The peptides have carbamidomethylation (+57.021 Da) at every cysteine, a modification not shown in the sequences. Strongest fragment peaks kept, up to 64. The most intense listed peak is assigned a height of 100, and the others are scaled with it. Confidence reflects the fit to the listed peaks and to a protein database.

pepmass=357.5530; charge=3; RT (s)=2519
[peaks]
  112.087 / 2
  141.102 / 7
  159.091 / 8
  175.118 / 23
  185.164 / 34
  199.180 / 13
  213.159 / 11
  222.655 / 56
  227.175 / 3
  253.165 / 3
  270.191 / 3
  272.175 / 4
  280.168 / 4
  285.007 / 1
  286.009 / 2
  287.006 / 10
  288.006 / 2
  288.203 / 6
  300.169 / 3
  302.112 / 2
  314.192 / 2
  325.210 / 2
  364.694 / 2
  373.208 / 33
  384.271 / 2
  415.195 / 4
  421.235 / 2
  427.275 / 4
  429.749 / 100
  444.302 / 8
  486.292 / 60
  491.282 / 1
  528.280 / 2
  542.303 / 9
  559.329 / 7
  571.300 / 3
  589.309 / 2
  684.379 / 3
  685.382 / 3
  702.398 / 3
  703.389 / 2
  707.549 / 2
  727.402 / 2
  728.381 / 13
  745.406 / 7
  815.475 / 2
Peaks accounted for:
- 175.118: y1
- 444.302: y3
- 222.655: y3++
- 559.329: y4
- 280.168: y4++
- 745.406: y5
- 373.208: y5++
- 429.749: y6++
- 486.292: y7++
- 213.159: b2
- 314.192: y2-NH3
- 427.275: y3-NH3
- 542.303: y4-NH3
- 728.381: y5-NH3
- 364.694: y5-NH3++
- 421.235: y6-NH3++
- 185.164: a2
- 199.180: LI-CO internal
- 227.175: LI internal
- 270.191: IR internal
- 272.175: IW-CO internal
- 300.169: IW internal
- 302.112: WN(deam) internal
- 415.195: IWN(deam) internal
- 528.280: LIWN(deam) internal
- 571.300: WN(deam)IR internal
- 112.087: imm R-NH3
- 159.091: imm W
Best hit: VLIWN(deam)IRR, 99%
Modifications: deamidation on N5
Error: -2.3 ppm
Bond coverage: 6 of 7
Source protein: MORC family CW-type zinc finger protein 4 (MORC4, Q8TE76)
Position in protein: 218-225
Species: Homo sapiens
Residues the ladder does not order: I6-R7

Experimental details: Species: Homo sapiens. Proteins were proteolysed with trypsin. These are HCD spectra.